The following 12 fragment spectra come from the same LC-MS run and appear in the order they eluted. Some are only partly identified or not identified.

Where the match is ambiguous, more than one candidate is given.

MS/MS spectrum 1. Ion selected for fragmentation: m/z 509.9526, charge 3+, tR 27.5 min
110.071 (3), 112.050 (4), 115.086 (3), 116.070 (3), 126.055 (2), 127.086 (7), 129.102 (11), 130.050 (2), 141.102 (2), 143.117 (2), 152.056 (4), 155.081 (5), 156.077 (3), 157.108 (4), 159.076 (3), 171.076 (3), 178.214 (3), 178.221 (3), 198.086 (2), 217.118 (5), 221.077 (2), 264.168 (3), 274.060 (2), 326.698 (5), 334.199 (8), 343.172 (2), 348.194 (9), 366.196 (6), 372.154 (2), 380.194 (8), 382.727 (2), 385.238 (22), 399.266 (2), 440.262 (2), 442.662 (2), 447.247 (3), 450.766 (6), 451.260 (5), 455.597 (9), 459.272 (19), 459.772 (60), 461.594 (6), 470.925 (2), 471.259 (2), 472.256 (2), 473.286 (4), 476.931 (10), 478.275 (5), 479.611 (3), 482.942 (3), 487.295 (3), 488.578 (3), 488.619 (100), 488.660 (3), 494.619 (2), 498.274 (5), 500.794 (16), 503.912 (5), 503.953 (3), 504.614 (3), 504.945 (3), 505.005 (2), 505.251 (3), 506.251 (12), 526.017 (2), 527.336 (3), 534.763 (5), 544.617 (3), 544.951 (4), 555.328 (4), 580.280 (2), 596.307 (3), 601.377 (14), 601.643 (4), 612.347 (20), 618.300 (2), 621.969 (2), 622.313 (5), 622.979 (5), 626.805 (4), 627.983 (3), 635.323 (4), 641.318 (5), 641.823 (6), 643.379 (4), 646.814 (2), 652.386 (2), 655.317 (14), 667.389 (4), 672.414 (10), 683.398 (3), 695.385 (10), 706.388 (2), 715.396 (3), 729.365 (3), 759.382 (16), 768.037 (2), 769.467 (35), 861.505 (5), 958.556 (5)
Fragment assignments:
- p-CH4SO 3+, 488.619
- y7, 769.467
- y7 2+, 385.238
- b6, 612.347
- b7, 759.382
- y5, 601.377
- y6, 672.414
- b7-CH4SO, 695.385
- b7 2+, 380.194
- b5, 555.328
- y4, 473.286
- p-H2O 3+, 503.953
- a2, 159.076
- int. PAKRQA, 652.386
- b3, 343.172
Call: GERLVGM[Oxidation]PAKRQAV
Probability: 98%
Mods: oxidation on M7 | Theoretical neutral mass: 1526.8351 Da | Explained intensity: 38%

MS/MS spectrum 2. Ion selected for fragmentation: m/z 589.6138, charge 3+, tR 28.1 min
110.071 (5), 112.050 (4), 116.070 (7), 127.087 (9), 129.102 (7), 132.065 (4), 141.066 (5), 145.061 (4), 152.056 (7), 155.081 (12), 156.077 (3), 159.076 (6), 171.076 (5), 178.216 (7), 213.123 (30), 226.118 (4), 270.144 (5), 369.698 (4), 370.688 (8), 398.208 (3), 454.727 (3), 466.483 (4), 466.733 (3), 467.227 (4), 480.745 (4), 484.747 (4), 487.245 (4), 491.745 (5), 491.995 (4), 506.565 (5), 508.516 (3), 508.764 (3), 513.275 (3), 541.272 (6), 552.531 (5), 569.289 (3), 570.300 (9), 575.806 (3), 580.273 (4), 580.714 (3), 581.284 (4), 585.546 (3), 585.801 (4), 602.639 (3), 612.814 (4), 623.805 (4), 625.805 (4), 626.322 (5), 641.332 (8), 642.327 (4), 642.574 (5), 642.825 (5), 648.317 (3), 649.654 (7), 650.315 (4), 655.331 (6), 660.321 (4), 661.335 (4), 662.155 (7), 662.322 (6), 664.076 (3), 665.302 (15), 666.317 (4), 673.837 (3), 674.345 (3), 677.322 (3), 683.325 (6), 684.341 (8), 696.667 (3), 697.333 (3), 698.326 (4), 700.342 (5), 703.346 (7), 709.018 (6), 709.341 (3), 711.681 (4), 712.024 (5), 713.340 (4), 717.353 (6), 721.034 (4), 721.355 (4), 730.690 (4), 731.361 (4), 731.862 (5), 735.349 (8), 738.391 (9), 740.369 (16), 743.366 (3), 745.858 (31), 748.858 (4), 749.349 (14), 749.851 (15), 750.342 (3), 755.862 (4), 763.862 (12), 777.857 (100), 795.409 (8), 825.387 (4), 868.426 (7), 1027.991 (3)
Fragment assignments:
- b19 2+, 777.857
- y2, 213.123
- b18 2+ 13C, 749.851
- b18 2+, 749.349
- y8, 738.391
- y9, 795.409
- y16-H2O 2+, 703.346
- y1, 116.070
- y3, 270.144
- y8 2+, 369.698
- int. PGA, 226.118
- y8-NH3, 721.355
- y17 2+, 755.862
- int. PQGSP, 467.227
- y9 2+, 398.208
- y14 2+, 648.317
Call: GAAGSAGAM[Oxidation]GPQGSPGARGPP
Probability: 50%
Other possibilities: another sequence or form (prob. 50%)

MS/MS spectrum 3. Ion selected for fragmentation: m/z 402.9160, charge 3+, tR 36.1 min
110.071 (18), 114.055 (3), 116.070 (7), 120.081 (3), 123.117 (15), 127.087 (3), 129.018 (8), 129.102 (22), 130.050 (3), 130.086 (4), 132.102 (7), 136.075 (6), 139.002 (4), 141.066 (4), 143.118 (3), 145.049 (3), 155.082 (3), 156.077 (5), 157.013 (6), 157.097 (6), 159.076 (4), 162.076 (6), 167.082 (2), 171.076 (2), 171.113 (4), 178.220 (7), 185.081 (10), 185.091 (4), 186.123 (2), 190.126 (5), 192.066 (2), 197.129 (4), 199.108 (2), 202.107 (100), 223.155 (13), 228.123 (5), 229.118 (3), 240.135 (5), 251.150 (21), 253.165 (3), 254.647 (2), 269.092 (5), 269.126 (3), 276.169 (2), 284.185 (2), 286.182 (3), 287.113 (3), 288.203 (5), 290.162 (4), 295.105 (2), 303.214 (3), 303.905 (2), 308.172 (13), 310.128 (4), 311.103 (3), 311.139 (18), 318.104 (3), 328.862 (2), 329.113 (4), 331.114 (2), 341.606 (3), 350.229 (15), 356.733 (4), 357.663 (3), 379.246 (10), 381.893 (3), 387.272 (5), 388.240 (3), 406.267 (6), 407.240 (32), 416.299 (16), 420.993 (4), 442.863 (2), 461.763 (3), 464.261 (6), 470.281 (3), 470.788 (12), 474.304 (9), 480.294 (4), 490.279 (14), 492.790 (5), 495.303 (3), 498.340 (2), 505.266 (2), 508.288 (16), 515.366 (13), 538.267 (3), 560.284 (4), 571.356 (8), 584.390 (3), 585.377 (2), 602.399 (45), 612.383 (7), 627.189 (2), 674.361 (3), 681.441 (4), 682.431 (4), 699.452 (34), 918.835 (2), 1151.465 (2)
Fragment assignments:
- y5, 602.399
- y6, 699.452
- b4, 407.240
- y1-H2O, 129.102
- b2, 251.150
- imm. H, 110.071
- b5, 508.288
- y3, 416.299
- y6 2+, 350.229
- b5-H2O, 490.279
- a2, 223.155
- b3, 308.172
- y4, 515.366
- a4, 379.246
- b3-H2O, 290.162
- y6-H2O, 681.441
- y1-NH3, 130.086
- a5, 480.294
- y6-NH3, 682.431
- y9-NH3 2+, 470.281
- b7-H2O, 674.361
- y5-H2O, 584.390
- y2, 303.214
- y4-NH3, 498.340
- y5-NH3, 585.377
- b5 2+, 254.647
Call: HLGVTPSVIRK
Probability: 99%
Mods: none | Theoretical neutral mass: 1205.7244 Da | Explained intensity: 43%

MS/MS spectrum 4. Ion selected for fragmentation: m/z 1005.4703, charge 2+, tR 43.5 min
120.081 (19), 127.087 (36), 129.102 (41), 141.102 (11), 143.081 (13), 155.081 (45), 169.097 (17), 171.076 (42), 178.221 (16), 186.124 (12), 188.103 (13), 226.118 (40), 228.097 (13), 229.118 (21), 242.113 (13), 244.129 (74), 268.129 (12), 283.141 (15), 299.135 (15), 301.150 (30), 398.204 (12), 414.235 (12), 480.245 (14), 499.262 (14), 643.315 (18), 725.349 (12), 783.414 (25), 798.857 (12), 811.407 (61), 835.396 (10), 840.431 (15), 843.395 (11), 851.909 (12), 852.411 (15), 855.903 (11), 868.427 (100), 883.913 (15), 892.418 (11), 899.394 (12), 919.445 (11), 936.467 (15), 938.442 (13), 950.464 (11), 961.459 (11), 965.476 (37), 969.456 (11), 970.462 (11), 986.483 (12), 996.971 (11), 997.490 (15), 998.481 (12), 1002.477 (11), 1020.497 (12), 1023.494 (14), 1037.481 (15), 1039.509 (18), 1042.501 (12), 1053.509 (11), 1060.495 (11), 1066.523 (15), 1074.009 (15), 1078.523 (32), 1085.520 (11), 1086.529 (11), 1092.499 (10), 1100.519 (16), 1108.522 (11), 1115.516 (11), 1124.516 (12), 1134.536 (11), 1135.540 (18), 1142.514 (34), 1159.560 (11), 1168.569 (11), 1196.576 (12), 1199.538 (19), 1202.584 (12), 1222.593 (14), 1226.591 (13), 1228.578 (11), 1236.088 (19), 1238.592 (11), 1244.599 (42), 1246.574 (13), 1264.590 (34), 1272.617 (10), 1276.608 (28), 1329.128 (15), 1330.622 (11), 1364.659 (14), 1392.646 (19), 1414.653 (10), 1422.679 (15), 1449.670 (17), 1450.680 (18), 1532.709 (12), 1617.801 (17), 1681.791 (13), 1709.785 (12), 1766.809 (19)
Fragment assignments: none
Call: no confident match

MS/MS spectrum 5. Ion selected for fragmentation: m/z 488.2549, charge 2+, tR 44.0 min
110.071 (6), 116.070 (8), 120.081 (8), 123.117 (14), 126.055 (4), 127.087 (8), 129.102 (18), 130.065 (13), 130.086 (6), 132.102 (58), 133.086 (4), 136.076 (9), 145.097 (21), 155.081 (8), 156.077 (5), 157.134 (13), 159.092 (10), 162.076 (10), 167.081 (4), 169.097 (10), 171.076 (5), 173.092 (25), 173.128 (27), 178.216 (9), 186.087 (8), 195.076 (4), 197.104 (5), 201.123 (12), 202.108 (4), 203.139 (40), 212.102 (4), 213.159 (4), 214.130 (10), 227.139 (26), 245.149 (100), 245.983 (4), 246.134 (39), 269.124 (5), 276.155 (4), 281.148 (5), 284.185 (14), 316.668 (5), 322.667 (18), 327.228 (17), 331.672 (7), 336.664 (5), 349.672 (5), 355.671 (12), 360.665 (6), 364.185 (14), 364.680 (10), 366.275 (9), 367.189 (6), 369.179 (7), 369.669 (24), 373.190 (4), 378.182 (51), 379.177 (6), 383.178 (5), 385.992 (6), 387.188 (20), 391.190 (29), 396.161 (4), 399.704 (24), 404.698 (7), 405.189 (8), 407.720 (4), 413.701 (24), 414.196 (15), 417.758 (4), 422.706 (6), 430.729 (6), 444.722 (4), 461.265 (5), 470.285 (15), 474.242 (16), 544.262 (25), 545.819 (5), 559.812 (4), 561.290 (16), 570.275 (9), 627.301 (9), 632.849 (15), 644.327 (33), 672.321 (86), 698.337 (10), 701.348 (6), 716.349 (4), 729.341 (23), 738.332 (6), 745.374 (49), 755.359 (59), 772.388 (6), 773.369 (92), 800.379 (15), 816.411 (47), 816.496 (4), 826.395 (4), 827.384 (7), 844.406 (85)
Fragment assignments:
- b7, 773.369
- b6, 672.321
- b8, 844.406
- b7-H2O, 755.359
- y1, 132.102
- b7-H2O 2+, 378.182
- a7, 745.374
- a8, 816.411
- y2, 203.139
- a6, 644.327
- b5, 544.262
- b8-H2O 2+, 413.701
- b7 2+, 387.188
- b8-NH3 2+, 414.196
- imm. W, 159.092
- b2, 214.130
- b8-NH3, 827.384
- b8 2+, 422.706
- b2-NH3, 197.104
- b6 2+, 336.664
- b8-H2O, 826.395
Call: GRWSGQTAI
Probability: 85%
Other possibilities: another sequence or form (prob. 15%)
Mods: none | Theoretical neutral mass: 974.4934 Da | Explained intensity: 45%

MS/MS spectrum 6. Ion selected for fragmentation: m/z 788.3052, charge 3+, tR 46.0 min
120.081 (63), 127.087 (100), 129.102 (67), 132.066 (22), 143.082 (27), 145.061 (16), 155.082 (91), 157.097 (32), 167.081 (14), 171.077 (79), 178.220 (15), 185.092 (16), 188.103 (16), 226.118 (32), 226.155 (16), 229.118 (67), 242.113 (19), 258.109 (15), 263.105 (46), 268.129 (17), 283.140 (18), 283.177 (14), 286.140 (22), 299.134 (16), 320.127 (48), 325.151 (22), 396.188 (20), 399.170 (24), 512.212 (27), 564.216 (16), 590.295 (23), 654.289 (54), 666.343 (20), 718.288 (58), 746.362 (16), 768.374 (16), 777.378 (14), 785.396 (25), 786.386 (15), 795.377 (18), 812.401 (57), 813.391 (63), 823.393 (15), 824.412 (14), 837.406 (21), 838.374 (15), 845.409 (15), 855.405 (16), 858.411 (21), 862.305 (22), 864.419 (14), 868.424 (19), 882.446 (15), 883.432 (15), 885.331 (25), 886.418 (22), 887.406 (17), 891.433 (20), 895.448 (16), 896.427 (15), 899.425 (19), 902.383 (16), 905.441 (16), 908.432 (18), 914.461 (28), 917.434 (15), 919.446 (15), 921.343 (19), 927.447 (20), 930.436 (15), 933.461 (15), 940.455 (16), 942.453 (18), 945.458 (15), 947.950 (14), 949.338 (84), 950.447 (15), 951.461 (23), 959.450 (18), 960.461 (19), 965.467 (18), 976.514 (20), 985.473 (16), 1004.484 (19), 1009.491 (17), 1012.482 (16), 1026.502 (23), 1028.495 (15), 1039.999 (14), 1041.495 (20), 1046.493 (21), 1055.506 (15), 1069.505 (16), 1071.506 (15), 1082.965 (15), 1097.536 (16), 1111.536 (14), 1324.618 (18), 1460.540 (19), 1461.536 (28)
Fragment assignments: none
Call: no reliable match

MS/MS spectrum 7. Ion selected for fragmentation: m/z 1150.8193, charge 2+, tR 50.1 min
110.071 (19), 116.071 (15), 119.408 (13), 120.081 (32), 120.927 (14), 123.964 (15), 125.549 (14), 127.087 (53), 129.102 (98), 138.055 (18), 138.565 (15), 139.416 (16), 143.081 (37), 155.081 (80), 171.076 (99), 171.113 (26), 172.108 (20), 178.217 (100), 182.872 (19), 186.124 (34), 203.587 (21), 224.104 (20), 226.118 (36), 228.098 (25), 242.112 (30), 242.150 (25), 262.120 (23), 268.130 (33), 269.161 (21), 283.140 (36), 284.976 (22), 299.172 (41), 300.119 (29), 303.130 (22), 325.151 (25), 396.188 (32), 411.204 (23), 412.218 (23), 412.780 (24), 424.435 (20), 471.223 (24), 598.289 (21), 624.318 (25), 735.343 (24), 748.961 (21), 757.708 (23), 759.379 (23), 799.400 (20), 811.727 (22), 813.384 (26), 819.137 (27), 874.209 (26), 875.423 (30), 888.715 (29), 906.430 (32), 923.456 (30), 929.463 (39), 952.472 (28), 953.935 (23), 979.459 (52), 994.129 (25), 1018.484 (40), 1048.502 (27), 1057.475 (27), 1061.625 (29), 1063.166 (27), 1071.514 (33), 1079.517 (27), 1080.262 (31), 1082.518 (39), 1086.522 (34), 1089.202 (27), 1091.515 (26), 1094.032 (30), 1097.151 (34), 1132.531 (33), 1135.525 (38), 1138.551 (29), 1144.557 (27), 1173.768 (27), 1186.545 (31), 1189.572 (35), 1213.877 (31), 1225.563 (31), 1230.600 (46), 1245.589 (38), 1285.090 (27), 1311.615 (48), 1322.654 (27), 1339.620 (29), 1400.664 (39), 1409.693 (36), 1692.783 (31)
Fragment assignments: none
Call: unassigned

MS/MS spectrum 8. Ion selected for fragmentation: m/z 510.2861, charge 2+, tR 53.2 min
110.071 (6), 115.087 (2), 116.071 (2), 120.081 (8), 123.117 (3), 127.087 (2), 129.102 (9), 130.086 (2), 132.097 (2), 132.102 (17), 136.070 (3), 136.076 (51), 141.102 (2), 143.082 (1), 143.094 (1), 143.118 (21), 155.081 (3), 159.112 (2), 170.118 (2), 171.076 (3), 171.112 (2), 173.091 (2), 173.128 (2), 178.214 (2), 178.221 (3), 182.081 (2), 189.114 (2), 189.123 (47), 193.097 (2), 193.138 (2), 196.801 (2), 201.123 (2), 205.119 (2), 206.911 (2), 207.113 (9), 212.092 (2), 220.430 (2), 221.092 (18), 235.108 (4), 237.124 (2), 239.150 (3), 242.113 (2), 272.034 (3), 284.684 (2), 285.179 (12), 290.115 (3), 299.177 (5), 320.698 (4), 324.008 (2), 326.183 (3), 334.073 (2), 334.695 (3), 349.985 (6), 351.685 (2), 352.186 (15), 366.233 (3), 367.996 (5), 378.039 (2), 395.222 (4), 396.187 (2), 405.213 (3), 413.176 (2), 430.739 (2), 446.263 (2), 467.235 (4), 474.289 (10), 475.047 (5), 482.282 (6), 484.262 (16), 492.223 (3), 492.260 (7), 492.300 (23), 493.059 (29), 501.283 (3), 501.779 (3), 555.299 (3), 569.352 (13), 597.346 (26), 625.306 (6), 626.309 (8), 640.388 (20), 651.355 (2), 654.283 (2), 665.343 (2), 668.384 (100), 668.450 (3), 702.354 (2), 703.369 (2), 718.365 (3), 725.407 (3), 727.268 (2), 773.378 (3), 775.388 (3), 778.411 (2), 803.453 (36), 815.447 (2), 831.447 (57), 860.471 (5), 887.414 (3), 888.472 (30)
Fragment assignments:
- b6, 668.384
- b7, 831.447
- imm. Y, 136.076
- y2, 189.123
- a7, 803.453
- b8, 888.472
- b5, 597.346
- a6, 640.388
- int. YG, 221.092
- y1, 132.102
- b4, 484.262
- y3, 352.186
- a5, 569.352
- int. AY-CO, 207.113
- a8, 860.471
- b5 2+, 299.177
- int. AY, 235.108
- b4-NH3, 467.235
- b2-NH3, 239.150
- b6-NH3 2+, 326.183
- y4-H2O, 405.213
- b6 2+, 334.695
- p-H2O 2+, 501.283
- y2-H2O, 171.112
- int. YG-CO, 193.097
- b6-NH3, 651.355
Call: VRNNIAYGL
Probability: 90%
Mods: none | Theoretical neutral mass: 1018.5560 Da | Explained intensity: 62%

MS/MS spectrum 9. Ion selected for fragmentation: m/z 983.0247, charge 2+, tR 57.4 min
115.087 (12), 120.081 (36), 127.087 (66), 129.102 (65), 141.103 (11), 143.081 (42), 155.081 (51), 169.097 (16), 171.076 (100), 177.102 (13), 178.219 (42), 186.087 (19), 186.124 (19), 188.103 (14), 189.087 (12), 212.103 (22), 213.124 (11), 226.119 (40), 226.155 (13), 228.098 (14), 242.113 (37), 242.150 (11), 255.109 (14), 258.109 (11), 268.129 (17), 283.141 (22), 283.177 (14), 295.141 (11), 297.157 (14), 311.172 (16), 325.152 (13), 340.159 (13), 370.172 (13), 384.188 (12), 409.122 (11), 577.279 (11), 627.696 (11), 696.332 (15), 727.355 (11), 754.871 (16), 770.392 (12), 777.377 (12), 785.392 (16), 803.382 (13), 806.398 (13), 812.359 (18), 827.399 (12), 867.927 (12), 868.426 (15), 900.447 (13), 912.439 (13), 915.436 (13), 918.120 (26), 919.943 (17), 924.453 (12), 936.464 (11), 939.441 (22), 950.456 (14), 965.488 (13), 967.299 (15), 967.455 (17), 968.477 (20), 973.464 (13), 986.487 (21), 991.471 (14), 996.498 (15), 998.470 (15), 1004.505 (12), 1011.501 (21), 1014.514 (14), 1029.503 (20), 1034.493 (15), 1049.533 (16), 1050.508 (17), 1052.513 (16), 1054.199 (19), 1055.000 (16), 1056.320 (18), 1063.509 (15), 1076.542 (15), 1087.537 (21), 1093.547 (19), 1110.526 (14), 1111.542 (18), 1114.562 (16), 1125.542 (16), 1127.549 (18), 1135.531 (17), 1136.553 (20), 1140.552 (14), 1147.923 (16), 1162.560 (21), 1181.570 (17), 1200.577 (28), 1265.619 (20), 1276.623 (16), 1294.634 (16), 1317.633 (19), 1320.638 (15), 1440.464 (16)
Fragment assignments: none
Call: unidentified

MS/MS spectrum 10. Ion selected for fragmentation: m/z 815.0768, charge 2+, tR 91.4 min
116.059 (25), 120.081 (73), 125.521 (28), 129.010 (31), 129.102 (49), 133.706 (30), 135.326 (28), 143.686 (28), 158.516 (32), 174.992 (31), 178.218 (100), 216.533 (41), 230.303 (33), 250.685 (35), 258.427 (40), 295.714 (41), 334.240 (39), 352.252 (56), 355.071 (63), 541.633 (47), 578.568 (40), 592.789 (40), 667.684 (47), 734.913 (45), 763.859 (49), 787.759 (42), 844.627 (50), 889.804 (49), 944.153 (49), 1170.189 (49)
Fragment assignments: none
Call: not identified

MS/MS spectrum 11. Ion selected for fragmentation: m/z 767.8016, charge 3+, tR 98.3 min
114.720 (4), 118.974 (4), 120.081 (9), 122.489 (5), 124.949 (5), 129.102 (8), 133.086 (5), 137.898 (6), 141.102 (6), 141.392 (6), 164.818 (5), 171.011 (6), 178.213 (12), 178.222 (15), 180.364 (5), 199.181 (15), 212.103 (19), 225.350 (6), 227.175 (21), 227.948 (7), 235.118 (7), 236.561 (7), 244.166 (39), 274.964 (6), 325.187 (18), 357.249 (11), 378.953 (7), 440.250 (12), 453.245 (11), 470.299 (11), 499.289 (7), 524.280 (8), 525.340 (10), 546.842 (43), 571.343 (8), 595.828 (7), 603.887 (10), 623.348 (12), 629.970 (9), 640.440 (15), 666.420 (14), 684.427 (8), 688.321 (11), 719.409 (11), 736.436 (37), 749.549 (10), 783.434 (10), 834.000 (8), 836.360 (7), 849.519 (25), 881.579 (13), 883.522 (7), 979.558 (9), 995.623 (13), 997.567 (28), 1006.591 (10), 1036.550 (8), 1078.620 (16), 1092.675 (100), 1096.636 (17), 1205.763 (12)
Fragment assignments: none
Call: unassigned

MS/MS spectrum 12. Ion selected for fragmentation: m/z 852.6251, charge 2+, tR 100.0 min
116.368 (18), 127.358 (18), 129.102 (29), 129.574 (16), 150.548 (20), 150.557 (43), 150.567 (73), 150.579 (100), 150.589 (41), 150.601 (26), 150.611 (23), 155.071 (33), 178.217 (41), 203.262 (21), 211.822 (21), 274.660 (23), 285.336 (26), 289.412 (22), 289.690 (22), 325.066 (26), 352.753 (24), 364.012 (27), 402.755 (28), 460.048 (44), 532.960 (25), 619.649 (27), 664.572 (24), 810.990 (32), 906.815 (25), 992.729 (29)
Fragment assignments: none
Call: no peptide assigned

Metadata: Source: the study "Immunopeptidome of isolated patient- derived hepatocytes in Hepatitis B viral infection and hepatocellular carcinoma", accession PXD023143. Source species: Homo sapiens. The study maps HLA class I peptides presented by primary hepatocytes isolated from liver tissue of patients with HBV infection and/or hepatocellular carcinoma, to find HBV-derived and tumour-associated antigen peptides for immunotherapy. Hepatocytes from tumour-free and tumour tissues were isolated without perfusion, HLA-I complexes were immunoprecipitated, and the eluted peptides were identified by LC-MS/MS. Digestion: none; peptides measured without protease treatment. Fragment spectra were generated by HCD and measured on Orbitrap Fusion Lumos.